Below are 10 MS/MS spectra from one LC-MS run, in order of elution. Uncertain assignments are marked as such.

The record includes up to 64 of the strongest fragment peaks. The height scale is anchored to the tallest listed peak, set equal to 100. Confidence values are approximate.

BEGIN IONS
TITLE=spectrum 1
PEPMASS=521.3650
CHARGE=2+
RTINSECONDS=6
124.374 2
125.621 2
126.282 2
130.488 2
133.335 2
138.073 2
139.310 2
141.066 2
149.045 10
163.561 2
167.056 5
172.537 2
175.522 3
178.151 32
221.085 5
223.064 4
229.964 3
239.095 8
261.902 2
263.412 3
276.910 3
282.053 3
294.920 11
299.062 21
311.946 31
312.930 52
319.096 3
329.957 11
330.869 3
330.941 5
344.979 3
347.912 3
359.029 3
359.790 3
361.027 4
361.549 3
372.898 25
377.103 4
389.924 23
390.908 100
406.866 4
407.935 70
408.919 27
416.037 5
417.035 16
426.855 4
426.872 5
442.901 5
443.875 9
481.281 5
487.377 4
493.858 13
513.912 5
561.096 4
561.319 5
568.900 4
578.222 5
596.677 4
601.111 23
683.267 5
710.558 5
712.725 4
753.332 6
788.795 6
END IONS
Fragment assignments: none
Sequences that fit: none found

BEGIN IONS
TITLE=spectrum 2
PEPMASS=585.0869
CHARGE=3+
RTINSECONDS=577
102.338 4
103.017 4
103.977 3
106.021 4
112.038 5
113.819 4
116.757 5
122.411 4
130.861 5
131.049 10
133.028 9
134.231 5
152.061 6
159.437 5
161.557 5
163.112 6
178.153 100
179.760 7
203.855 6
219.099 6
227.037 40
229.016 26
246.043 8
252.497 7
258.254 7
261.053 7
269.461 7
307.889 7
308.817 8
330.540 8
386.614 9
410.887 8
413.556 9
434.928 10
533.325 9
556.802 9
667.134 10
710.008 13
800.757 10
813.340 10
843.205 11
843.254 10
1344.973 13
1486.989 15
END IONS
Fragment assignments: none
Sequences that fit: unidentified

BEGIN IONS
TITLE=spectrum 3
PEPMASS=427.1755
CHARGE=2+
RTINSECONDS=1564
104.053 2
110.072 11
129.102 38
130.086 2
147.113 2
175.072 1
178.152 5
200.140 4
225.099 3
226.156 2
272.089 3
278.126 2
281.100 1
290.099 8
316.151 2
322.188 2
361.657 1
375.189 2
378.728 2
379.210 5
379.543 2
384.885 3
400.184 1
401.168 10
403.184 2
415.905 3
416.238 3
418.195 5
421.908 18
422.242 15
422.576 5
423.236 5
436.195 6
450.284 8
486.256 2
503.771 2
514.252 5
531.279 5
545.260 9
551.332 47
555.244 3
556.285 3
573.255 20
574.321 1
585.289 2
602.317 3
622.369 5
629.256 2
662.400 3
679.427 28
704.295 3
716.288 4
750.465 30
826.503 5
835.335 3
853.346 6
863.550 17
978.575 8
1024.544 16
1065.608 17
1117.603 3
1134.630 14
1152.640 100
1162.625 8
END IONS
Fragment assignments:
| m/z | ion |
|---|---|
| 281.100 | y2 |
| 629.256 | y6 |
| 716.288 | y7 |
| 225.099 | b2 |
| 436.195 | b5 |
| 573.255 | b6 |
| 704.295 | b7 |
| 555.244 | b6-H2O |
| 278.126 | b6-H2O²⁺ |
| 545.260 | a6 |
| 853.346 | prec |
| 104.053 | M immonium |
| 110.072 | H immonium |
Sequences that fit:
1) HSGPGHMM | 80%
2) something unlisted | 20%
Probably co-isolated: KSSDIAKTFRK [z=3] - y1 147.113, b4 418.195, y3 450.284, b5 531.279, y4 551.332, b6 602.317, y5 679.427, y6 750.465, y7 863.550, y8 978.575, y9 1065.608, b10 1134.630, y10 1152.640

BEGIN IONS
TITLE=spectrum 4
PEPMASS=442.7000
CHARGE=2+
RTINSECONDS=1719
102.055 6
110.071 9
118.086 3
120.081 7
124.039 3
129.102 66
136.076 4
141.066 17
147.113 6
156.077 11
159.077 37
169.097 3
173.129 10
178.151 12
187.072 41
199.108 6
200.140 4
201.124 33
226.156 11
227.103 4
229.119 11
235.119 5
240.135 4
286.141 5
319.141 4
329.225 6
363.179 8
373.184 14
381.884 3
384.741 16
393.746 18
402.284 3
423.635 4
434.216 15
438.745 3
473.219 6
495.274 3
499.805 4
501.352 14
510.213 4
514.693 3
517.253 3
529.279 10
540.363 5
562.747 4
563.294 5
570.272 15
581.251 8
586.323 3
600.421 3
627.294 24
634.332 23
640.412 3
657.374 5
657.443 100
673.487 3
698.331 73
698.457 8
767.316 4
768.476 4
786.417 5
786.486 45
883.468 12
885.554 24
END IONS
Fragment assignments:
| m/z | ion |
|---|---|
| 118.086 | y1 |
| 473.219 | y4 |
| 570.272 | y5 |
| 627.294 | y6 |
| 698.331 | y7 |
| 187.072 | b2 |
| 767.316 | b8 |
| 201.124 | y2-CH4SO |
| 563.294 | y6-CH4SO |
| 634.332 | y7-CH4SO |
| 159.077 | a2 |
| 363.179 | int(AGPH) |
| 102.055 | E immonium |
| 110.071 | H immonium |
Sequences that fit:
1) GEAGPHAM[Oxidation]V | 90%
Mods: oxidation on M8 | Formula: C36H57N11O13S | Theoretical neutral mass: 883.3858 Da | Error: -0.4 ppm | Share of listed intensity explained: 35%
Probably co-isolated: VEGVVRKV [z=2] - b2 229.119, b3 286.141, y3 402.284, y4 501.352, y5 600.421, y6 657.443, b7 768.476, y7 786.486

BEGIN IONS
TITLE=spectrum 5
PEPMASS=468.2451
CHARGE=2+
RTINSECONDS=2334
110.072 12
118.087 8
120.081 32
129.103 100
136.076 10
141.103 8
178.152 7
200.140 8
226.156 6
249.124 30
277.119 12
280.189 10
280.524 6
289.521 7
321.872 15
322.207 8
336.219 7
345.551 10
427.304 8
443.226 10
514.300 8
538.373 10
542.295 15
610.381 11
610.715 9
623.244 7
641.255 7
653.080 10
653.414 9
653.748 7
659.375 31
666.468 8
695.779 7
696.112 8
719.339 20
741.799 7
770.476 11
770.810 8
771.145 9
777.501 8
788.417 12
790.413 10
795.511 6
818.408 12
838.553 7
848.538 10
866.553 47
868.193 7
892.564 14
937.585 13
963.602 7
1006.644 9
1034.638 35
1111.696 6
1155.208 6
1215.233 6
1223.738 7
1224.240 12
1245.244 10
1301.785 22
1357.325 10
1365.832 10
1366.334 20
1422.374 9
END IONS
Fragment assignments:
| m/z | ion |
|---|---|
| 118.087 | y1 |
| 659.375 | y7 |
| 788.417 | y8 |
| 277.119 | b2 |
| 719.339 | b7 |
| 818.408 | b8 |
| 249.124 | a2 |
| 790.413 | a8 |
| 120.081 | F immonium |
Sequences that fit:
1) FEGEKGAVV | 75%
2) something unlisted | 25%

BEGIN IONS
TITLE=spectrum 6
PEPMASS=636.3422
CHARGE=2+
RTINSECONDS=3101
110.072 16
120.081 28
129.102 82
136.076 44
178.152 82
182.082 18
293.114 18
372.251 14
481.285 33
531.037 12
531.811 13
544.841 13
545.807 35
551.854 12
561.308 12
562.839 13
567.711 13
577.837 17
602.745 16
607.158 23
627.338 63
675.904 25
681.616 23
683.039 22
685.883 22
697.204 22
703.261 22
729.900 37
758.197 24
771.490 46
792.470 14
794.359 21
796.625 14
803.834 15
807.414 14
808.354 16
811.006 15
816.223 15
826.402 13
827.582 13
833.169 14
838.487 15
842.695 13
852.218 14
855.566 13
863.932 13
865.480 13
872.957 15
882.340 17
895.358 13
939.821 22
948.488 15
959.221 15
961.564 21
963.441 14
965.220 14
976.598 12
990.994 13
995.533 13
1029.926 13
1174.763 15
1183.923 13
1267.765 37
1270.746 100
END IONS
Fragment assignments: none
Sequences that fit: unidentified

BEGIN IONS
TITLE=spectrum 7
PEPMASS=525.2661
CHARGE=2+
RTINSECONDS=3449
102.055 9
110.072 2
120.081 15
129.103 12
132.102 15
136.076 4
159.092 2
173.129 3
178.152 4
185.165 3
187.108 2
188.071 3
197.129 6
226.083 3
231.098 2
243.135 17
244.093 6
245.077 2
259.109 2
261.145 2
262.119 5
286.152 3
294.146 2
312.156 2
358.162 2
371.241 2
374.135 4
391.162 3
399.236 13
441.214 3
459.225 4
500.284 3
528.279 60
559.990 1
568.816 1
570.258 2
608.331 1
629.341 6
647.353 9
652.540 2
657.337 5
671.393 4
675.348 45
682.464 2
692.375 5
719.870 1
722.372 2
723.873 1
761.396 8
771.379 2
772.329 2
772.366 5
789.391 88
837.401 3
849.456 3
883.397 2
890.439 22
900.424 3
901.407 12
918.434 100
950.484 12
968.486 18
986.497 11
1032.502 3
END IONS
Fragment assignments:
| m/z | ion |
|---|---|
| 132.102 | y1 |
| 261.145 | y2 |
| 286.152 | b2 |
| 399.236 | b3 |
| 528.279 | b4 |
| 675.348 | b5 |
| 789.391 | b6 |
| 918.434 | b7 |
| 243.135 | y2-H2O |
| 358.162 | y3-NH3 |
| 657.337 | b5-H2O |
| 771.379 | b6-H2O |
| 772.366 | b6-NH3 |
| 900.424 | b7-H2O |
| 901.407 | b7-NH3 |
| 371.241 | a3 |
| 500.284 | a4 |
| 647.353 | a5 |
| 761.396 | a6 |
| 890.439 | a7 |
| 226.083 | int(NE-H2O) |
| 244.093 | int(NE) |
| 262.119 | int(FN) |
| 391.162 | int(EFN) |
| 102.055 | E immonium |
| 120.081 | F immonium |
Sequences that fit:
1) RELEFNEI | 95%
Mods: none | Formula: C46H72N12O16 | Theoretical neutral mass: 1048.5189 Da | Error: -1.2 ppm | Share of listed intensity explained: 76%

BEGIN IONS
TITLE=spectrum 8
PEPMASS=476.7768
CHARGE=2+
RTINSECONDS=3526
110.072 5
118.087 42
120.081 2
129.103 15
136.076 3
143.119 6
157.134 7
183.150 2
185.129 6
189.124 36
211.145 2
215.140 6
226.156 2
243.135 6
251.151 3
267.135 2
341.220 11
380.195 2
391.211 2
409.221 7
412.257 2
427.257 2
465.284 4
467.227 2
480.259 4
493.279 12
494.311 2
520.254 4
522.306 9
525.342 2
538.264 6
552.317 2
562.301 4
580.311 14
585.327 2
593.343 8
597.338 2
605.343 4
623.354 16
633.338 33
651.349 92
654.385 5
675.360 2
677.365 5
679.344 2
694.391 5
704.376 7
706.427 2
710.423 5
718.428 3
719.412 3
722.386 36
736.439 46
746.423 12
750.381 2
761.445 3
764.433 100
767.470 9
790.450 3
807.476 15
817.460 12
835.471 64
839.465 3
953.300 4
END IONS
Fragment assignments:
| m/z | ion |
|---|---|
| 118.087 | y1 |
| 189.124 | y2 |
| 839.465 | y8 |
| 251.151 | b2 |
| 467.227 | b4 |
| 538.264 | b5 |
| 651.349 | b6 |
| 764.433 | b7 |
| 835.471 | b8 |
| 520.254 | b5-H2O |
| 633.338 | b6-H2O |
| 746.423 | b7-H2O |
| 817.460 | b8-H2O |
| 623.354 | a6 |
| 736.439 | a7 |
| 807.476 | a8 |
| 157.134 | int(AL-CO) |
| 185.129 | int(AL) |
| 427.257 | int(EALL) |
| 110.072 | H immonium |
Sequences that fit:
1) LHSEALLAV | 90%
Mods: none | Formula: C43H73N11O13 | Theoretical neutral mass: 951.5389 Da | Error: +0.1 ppm | Share of listed intensity explained: 68%

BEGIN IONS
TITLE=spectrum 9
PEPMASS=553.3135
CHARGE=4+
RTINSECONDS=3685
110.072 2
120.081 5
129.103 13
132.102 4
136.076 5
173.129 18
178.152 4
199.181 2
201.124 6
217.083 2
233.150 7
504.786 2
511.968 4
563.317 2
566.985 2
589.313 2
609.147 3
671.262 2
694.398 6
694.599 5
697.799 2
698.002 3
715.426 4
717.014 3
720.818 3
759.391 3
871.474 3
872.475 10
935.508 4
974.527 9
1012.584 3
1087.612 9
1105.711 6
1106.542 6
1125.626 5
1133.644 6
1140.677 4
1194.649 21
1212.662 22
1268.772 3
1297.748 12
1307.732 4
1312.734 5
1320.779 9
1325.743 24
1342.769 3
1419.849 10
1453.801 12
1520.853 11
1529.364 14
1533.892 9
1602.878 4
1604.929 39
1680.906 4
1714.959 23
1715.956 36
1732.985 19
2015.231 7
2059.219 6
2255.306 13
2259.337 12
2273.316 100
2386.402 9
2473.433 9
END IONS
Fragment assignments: none
Sequences that fit: no confident match

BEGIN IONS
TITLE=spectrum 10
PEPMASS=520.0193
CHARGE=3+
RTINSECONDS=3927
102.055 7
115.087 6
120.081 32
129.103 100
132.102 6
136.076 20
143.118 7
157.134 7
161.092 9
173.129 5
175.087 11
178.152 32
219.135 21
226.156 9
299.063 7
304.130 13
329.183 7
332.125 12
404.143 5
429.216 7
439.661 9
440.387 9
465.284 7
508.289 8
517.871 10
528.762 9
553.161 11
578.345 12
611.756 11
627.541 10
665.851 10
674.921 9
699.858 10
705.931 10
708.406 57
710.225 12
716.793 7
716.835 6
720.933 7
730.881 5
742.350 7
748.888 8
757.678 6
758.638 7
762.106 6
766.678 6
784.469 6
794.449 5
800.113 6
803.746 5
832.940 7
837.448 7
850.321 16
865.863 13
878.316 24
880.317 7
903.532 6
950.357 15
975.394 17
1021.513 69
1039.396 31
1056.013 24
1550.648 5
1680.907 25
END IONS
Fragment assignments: none
Sequences that fit: no peptide assigned

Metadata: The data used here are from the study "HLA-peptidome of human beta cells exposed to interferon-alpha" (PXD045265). Material from Homo sapiens was analysed. The sample: strain: ECN90 beta-cell line; material: pancreatic beta cells; treatment: interferon-alpha; fraction: even HPLC fractions pool. These peptides were analyzed without prior protease digestion. The spectra were recorded on Q Exactive HF.